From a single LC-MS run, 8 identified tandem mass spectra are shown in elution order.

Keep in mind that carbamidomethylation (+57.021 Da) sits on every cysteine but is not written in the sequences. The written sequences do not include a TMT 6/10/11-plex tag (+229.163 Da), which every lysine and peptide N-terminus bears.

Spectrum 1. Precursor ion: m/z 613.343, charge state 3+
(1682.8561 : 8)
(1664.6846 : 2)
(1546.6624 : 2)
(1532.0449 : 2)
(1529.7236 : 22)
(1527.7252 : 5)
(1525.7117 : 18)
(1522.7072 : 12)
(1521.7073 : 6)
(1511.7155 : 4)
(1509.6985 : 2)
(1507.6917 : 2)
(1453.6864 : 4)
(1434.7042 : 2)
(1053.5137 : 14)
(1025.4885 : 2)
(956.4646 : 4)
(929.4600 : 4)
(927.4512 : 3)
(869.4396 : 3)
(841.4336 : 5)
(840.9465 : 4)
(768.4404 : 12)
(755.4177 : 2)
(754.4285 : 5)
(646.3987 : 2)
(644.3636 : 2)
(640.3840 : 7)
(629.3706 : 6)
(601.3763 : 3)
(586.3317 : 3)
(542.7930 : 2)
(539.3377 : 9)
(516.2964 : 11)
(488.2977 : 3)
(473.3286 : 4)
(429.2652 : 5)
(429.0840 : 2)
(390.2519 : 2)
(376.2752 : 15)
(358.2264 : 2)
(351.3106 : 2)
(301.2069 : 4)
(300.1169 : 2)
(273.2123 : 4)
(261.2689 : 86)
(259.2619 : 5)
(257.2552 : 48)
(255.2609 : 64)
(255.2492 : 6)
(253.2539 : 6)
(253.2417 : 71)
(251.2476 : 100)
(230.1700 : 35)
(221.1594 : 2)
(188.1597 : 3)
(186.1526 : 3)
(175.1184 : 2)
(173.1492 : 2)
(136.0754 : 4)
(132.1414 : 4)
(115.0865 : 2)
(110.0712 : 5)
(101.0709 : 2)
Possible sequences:
#1 AQSIRPSDNTYK [0.90]
PTMs: only the fixed ones | Share of listed intensity explained: 15% | Neutral mass: 1837.007 Da
Peaks accounted for:
| m/z | ion |
|---|---|
| 101.0709 | imm. Q |
| 136.0754 | imm. Y |
| 230.1700 | tag ion |
| 273.2123 | a1 |
| 301.2069 | b1 |
| 376.2752 | y1 |
| 429.2652 | b2 |
| 488.2977 | a3 |
| 516.2964 | b3 |
| 539.3377 | y2 |
| 640.3840 | y3 |
| 754.4285 | y4 |

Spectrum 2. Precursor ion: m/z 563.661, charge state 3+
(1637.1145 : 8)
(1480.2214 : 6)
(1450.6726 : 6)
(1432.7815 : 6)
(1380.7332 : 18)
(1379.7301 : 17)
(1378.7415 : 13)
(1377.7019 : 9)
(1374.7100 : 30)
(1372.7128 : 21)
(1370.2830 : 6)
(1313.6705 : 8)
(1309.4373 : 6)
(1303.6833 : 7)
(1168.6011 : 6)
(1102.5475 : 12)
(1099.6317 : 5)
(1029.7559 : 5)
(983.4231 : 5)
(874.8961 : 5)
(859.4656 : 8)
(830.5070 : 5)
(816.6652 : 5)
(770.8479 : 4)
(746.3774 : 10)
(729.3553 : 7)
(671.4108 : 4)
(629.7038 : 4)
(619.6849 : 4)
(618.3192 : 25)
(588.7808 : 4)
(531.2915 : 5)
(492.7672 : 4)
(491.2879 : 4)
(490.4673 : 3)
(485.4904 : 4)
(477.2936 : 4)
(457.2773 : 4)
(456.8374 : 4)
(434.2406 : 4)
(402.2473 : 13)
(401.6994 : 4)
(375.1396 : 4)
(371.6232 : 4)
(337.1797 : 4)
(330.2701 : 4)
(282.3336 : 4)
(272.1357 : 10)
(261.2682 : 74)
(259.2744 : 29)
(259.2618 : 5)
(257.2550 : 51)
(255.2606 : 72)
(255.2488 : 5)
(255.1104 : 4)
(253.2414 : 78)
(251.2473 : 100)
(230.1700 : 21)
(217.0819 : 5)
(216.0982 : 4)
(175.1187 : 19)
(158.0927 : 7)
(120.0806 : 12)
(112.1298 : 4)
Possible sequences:
#1 KENLQSEINR [0.90]
PTMs: only the fixed ones | Share of listed intensity explained: 17% | Neutral mass: 1687.961 Da
Peaks accounted for:
| m/z | ion |
|---|---|
| 158.0927 | y1-NH3 |
| 175.1187 | y1 |
| 230.1700 | tag ion |
| 272.1357 | y2-NH3 |
| 402.2473 | y3 |
| 531.2915 | y4 |
| 618.3192 | y5 |
| 729.3553 | y6-NH3 |
| 746.3774 | y6 |
| 830.5070 | b3 |
| 859.4656 | y7 |
| 1102.5475 | y9 |

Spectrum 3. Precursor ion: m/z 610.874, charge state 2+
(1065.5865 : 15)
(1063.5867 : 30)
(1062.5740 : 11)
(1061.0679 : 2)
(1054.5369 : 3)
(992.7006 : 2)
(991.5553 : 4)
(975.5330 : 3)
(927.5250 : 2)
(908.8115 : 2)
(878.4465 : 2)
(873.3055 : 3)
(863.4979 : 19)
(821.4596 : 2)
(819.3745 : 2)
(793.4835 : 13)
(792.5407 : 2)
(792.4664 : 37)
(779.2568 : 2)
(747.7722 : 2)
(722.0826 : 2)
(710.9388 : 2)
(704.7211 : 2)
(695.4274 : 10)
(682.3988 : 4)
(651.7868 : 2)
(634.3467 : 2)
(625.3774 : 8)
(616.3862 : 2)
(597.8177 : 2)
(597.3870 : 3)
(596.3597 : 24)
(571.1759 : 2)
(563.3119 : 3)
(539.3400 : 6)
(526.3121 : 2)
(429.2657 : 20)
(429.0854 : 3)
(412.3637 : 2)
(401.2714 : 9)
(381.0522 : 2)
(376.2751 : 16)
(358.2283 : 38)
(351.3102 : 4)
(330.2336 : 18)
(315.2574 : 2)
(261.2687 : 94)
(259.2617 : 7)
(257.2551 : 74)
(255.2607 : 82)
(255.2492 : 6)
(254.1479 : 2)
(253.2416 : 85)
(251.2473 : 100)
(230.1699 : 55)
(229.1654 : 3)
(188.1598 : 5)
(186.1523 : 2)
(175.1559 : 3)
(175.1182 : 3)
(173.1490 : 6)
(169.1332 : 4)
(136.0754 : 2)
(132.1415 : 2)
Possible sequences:
#1 QAPVGYK [0.99]
PTMs: only the fixed ones | Share of listed intensity explained: 29% | Neutral mass: 1219.733 Da
Peaks accounted for:
| m/z | ion |
|---|---|
| 136.0754 | imm. Y |
| 230.1699 | tag ion |
| 254.1479 | PVG internal |
| 330.2336 | a1 |
| 358.2283 | b1 |
| 376.2751 | y1 |
| 401.2714 | a2 |
| 429.2657 | b2 |
| 526.3121 | b3 |
| 539.3400 | y2 |
| 596.3597 | y3 |
| 597.3870 | a4 |
| 625.3774 | b4 |
| 682.3988 | b5 |
| 695.4274 | y4 |
| 792.4664 | y5 |

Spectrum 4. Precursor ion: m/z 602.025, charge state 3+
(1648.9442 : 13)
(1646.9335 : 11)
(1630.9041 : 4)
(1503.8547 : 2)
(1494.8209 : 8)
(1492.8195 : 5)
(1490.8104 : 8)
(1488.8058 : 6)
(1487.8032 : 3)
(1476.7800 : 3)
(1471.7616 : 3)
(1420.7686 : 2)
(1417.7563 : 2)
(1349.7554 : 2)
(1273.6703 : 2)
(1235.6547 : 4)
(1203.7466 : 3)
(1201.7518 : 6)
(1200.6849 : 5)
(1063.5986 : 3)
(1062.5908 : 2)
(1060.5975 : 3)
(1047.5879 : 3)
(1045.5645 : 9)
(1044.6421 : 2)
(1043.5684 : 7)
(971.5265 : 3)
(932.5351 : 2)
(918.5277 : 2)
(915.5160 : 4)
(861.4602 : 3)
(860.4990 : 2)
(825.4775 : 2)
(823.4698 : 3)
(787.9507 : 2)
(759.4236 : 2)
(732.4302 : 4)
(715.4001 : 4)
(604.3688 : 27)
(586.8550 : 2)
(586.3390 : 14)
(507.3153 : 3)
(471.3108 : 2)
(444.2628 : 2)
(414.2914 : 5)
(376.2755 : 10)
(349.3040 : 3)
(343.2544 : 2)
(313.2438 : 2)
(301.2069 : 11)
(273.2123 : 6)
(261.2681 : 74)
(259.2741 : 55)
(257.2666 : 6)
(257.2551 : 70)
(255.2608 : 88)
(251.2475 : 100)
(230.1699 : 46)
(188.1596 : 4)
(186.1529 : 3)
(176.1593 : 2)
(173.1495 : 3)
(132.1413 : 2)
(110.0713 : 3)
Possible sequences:
#1 AIGDKEQPMK [0.90]
PTMs: only the fixed ones | Share of listed intensity explained: 20% | Neutral mass: 1803.053 Da
Peaks accounted for:
| m/z | ion |
|---|---|
| 230.1699 | tag ion |
| 273.2123 | a1 |
| 301.2069 | b1 |
| 376.2755 | y1 |
| 414.2914 | b2 |
| 471.3108 | b3 |
| 507.3153 | y2 |
| 586.3390 | b4 |
| 604.3688 | y3 |
| 715.4001 | y4-NH3 |
| 732.4302 | y4 |
| 861.4602 | y5 |
| 1200.6849 | b7 |
| 1503.8547 | y9 |

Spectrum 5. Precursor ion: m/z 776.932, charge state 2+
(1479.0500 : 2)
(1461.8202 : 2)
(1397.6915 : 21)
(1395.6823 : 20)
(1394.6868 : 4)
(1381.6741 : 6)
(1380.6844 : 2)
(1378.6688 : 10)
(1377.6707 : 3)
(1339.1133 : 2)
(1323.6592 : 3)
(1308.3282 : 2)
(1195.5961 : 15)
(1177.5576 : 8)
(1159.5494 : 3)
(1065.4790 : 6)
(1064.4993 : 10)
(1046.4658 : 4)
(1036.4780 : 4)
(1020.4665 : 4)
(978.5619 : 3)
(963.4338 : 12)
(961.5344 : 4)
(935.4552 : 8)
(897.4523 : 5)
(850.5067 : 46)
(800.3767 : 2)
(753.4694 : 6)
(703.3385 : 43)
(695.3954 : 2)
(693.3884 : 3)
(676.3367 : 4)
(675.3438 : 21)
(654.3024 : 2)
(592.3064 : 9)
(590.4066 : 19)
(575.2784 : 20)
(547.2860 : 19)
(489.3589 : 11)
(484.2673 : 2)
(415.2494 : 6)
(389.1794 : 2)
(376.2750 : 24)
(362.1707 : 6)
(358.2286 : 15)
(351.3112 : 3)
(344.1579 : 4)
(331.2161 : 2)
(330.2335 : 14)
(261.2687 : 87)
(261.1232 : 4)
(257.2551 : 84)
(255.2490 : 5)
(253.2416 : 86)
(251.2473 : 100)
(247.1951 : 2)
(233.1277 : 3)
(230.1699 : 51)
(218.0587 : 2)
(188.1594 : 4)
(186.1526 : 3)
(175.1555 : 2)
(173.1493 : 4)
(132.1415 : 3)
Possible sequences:
#1 QGCQPYTIK [0.99]
PTMs: only the fixed ones | Share of listed intensity explained: 30% | Neutral mass: 1551.849 Da
Peaks accounted for:
| m/z | ion |
|---|---|
| 230.1699 | tag ion |
| 330.2335 | a1 |
| 344.1579 | PYT-H2O internal |
| 358.2286 | b1 |
| 362.1707 | PYT internal |
| 376.2750 | y1 |
| 389.1794 | QPY internal |
| 415.2494 | b2 |
| 489.3589 | y2 |
| 547.2860 | a3 |
| 575.2784 | b3 |
| 590.4066 | y3 |
| 675.3438 | a4 |
| 703.3385 | b4 |
| 753.4694 | y4 |
| 1064.4993 | b7 |

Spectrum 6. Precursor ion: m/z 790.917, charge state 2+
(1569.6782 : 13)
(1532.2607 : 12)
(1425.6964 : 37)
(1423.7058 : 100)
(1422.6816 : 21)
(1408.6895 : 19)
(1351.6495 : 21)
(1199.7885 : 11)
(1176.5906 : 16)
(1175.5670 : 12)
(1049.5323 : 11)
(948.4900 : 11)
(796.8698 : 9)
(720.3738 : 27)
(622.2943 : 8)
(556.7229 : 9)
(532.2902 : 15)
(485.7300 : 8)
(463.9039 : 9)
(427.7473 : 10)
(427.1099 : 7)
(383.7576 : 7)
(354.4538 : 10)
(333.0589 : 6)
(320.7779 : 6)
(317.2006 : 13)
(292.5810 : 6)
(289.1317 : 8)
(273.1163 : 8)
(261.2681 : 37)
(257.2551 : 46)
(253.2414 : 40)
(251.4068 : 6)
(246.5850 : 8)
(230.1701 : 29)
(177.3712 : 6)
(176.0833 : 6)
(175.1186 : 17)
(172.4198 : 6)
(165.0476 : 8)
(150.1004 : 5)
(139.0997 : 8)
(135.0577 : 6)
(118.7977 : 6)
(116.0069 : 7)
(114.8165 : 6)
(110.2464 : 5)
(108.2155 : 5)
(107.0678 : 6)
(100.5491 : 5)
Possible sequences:
#1 STNTSALSGAGVMR [0.90]
PTMs: only the fixed ones | Share of listed intensity explained: 21% | Neutral mass: 1579.819 Da
Peaks accounted for:
| m/z | ion |
|---|---|
| 175.1186 | y1 |
| 230.1701 | tag ion |
| 289.1317 | y2-NH3 |
| 317.2006 | b1 |
| 532.2902 | b3 |
| 720.3738 | b5 |
| 948.4900 | y10 |
| 1049.5323 | y11 |
| 1176.5906 | b11 |

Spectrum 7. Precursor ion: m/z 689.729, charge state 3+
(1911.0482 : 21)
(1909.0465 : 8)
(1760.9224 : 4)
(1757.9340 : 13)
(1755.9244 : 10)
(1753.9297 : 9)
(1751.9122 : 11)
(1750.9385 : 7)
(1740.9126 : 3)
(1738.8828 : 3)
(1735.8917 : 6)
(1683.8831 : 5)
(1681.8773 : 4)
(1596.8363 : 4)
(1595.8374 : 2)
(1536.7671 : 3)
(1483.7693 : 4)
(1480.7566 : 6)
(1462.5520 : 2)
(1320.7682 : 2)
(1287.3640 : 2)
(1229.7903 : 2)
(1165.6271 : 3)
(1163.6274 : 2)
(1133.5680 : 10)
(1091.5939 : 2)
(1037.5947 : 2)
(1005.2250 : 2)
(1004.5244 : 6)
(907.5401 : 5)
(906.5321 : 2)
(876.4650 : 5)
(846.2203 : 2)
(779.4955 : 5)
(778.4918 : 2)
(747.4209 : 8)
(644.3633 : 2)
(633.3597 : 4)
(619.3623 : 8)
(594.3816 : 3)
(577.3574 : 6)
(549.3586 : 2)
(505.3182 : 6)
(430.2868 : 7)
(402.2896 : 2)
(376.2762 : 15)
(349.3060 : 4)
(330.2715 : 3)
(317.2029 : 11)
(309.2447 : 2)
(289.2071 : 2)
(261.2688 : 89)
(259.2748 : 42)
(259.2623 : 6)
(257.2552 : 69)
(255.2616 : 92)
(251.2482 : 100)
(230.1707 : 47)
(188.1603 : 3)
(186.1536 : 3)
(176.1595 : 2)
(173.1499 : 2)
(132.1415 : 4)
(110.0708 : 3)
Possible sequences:
#1 SIFKEQEQNEK [0.90]
PTMs: only the fixed ones | Share of listed intensity explained: 19% | Neutral mass: 2066.165 Da
Peaks accounted for:
| m/z | ion |
|---|---|
| 230.1707 | tag ion |
| 289.2071 | a1 |
| 317.2029 | b1 |
| 376.2762 | y1 |
| 402.2896 | a2 |
| 430.2868 | b2 |
| 505.3182 | y2 |
| 549.3586 | a3 |
| 577.3574 | b3 |
| 619.3623 | y3 |
| 747.4209 | y4 |
| 876.4650 | y5 |
| 1004.5244 | y6 |
| 1133.5680 | y7 |
| 1320.7682 | b7 |

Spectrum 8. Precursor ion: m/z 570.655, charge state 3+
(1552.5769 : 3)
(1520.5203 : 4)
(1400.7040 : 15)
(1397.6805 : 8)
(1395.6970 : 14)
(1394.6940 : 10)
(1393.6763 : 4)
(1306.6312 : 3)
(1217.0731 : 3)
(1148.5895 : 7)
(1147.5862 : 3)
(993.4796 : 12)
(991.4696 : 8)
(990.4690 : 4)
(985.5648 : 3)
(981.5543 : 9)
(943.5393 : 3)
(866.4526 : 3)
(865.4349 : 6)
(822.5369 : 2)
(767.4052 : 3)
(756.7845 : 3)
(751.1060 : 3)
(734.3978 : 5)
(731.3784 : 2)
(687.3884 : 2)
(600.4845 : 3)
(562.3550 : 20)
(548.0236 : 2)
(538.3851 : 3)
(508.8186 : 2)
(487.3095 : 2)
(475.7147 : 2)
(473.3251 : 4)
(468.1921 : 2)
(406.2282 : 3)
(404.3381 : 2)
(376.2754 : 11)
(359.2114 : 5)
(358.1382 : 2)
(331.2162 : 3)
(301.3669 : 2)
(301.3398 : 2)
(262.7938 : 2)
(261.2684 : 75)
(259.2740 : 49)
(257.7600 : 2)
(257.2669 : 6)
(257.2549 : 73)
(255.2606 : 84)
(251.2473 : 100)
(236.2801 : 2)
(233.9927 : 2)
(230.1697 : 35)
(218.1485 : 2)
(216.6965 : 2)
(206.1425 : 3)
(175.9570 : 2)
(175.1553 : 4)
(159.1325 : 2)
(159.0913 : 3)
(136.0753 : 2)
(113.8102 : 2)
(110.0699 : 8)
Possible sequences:
#1 EKEMGDWK [0.90]
PTMs: only the fixed ones | Share of listed intensity explained: 14% | Neutral mass: 1708.943 Da
Peaks accounted for:
| m/z | ion |
|---|---|
| 159.0913 | imm. W |
| 230.1697 | tag ion |
| 331.2162 | a1 |
| 359.2114 | b1 |
| 376.2754 | y1 |
| 562.3550 | y2 |
| 734.3978 | y4 |
| 865.4349 | y5 |
| 1148.5895 | b6 |

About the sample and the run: The origin of the sample is Mytilus galloprovincialis. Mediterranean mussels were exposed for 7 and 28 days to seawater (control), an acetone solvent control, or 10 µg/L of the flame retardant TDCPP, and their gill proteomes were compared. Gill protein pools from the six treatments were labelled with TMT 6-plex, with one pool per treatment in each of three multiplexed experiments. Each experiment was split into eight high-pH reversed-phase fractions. Sample conditions: run type: fraction series; material: gills; mixed conditions: control, solvent control (acetone) and TDCPP 10 µg/L at 7 and 28 days; extract: high pH reversed-phase peptide fraction; fraction: fraction 5. Peptides were produced with trypsin as the protease. The measurements were made on LTQ Orbitrap Elite.